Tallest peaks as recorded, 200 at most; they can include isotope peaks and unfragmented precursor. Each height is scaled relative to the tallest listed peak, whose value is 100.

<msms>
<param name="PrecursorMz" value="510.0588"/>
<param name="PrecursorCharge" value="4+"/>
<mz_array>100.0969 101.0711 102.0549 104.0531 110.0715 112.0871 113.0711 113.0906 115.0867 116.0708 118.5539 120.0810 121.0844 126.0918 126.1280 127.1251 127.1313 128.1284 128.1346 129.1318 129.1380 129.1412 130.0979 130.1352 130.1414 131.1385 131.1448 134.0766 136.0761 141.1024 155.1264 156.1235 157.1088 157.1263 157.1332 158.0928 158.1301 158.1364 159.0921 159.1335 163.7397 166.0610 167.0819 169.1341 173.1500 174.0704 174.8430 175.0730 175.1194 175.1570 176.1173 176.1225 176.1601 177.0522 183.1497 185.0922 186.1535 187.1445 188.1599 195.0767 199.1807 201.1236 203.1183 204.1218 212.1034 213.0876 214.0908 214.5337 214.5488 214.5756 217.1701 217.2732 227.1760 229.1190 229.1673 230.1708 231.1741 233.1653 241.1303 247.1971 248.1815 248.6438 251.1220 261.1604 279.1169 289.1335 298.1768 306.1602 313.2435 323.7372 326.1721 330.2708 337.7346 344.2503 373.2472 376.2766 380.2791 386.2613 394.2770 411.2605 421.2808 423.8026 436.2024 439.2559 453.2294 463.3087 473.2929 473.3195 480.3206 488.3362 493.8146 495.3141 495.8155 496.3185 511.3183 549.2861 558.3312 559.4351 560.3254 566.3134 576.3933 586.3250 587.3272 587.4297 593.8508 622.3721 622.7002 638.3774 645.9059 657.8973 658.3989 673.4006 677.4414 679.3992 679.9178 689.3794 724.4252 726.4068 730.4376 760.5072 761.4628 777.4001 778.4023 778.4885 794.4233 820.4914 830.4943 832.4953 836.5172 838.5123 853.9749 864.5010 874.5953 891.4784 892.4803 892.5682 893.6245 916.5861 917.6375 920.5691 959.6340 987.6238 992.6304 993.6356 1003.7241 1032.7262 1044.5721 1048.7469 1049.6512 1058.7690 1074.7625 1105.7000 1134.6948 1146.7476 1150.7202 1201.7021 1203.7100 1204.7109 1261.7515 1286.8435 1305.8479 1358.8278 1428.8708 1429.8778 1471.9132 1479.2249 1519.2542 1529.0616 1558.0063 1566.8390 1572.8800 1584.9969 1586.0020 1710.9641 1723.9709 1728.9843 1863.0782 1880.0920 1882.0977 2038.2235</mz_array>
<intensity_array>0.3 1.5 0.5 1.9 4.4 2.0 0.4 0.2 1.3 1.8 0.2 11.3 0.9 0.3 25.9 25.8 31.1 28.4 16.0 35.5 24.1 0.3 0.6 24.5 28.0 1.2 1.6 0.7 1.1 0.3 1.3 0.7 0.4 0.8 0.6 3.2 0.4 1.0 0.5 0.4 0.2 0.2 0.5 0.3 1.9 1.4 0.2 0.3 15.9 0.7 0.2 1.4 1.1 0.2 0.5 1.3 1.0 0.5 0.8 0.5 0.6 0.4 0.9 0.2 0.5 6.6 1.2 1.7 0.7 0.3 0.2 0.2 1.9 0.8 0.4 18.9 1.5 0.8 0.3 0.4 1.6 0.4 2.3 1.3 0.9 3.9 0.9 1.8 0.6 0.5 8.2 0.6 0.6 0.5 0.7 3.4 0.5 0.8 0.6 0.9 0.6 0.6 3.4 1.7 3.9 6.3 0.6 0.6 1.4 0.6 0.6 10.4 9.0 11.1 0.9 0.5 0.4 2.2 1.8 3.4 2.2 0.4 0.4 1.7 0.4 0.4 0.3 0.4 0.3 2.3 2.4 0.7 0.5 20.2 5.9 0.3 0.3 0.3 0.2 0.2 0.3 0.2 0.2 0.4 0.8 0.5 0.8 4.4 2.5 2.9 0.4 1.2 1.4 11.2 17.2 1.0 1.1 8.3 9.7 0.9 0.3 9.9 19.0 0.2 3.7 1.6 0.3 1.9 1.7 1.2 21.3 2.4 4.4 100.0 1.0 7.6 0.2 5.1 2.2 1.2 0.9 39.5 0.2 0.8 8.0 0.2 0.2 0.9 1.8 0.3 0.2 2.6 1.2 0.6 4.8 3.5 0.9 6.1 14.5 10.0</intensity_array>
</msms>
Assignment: (+229.16)-K(+229.16)SK(+229.16)DPDILFMR
Probability: 99%
Mods: a TMT 6/10/11-plex tag on the N-terminus, a TMT 6/10/11-plex tag on K1 and a TMT 6/10/11-plex tag on K3; Formula: C84[13C]12H160N19[15N]3O23S; Calculated monoisotopic mass: 2036.2061 Da; Precursor mass error: -0.0 ppm; Matched intensity: 66%; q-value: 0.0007; Source protein: Ras GTPase-activating protein 1 (RASA1, P20936); Location: 664-674; Species: Homo sapiens; Residues the ladder does not order: K3-D4
Fragment ions: 1146.7476 (b4) | 1358.8278 (b6) | 129.1318 (reporter) | 127.1313 (reporter) | 128.1284 (reporter) | 130.1414 (reporter) | 126.1280 (reporter) | 127.1251 (reporter) | 130.1352 (reporter) | 129.1380 (reporter) | 679.3992 (y5) | 230.1708 (intact tag) | 128.1346 (reporter) | 175.1194 (y1) | 120.0810 (imm. F) | 891.4784 (y7) | 326.1721 (int(PDI)) | 1471.9132 (b7) | 213.0876 (int(DP)) | 679.9178 (b6(2+)) | 453.2294 (y3) | 289.1335 (y2-NH3) | 1003.7241 (a3) | 566.3134 (y4) | 436.2024 (y3-NH3) | 158.0928 (y1-NH3) | 1584.9969 (b8) | 251.1220 (int(FM-CO)) | 559.4351 (a1) | 112.0871 (imm. R-NH3) | 227.1760 (int(IL)) | 104.0531 (imm. M) | 306.1602 (y2) | 560.3254 (int(SK(+229.16)D)) | 439.2559 (int(PDIL)) | 587.4297 (b1) | 131.1448 (reporter) | 231.1741 (intact tag isotope) | 176.1225 (y1 isotope) | 261.1604 (int(LF)) | 185.0922 (int(DP-CO)) | 131.1385 (reporter) | 1586.0020 (b8 isotope) | 214.0908 (int(DP) isotope) | 279.1169 (int(FM)) | 121.0844 (imm. F isotope) | 229.1190 (int(DI)) | 794.4233 (y6) | 233.1653 (int(LF-CO)) | 473.2929 (int(K(+229.16)D)) | 337.7346 (b2(2+)) | 199.1807 (int(IL-CO)) | 549.2861 (y4-NH3) | 157.1088 (y1-H2O) | 201.1236 (int(DI-CO)) | 586.3250 (int(PDILF)) | 129.1412 (reporter) | 777.4001 (y6-NH3) | 113.0906 (imm. R-NH3 isotope)

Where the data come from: The sample material stems from Homo sapiens. Recorded for this sample: strain: iPSC line with NKX2-1 GFP and SFTPC tdTomato reporters; material: iPSC-derived alveolar epithelial type 2 cells; genotype: doxycycline-inducible KRAS G12D in AAVS1; extract: whole proteome; tmt mix: doxycycline vs vehicle. Proteins were subjected to digestion with trypsin. The data come from Q Exactive HF-X. Fragment peaks have been charge-reduced to 1+ wherever their charge could be determined.